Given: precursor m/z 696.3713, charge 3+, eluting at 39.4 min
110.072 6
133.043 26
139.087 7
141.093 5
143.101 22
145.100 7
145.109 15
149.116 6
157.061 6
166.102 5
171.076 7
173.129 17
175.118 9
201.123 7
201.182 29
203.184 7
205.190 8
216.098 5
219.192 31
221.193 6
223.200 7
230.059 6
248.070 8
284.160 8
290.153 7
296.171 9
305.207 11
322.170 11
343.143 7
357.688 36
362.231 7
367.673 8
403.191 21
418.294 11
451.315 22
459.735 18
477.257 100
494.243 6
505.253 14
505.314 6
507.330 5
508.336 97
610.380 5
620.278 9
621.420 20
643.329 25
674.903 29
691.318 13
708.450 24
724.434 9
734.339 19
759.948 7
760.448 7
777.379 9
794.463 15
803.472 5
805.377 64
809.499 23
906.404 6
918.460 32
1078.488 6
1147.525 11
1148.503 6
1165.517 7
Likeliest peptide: [+304.2054]-GDPC[+57.0215]ALC[+57.0215]SLTSIGK[+304.2054]
Certainty: almost certain, 99%
Competing matches: none close
Share of listed intensity explained: 50%
Bonds covered: 12 of 13
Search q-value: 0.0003
Observed mass: 2086.092 Da
Order not fixed by the main ion series: P3-C4
What each peak is: y1 = 451.315; y2 = 508.336; y3 = 621.420; y4 = 708.450; y5 = 809.499; y7++ = 505.314; b1 = 362.231; b2 = 477.257; b4 = 734.339; b5 = 805.377; b6 = 918.460; b7 = 1078.488; b8 = 1165.517; a5 = 777.379; int(SL-CO) = 173.129; int(SL) = 201.123; int(C[+57.0215]S-H2O) = 230.059; int(C[+57.0215]S) = 248.070; immonium C(cam) = 133.043

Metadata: Digestion was done with trypsin. Which instrument? Q Exactive.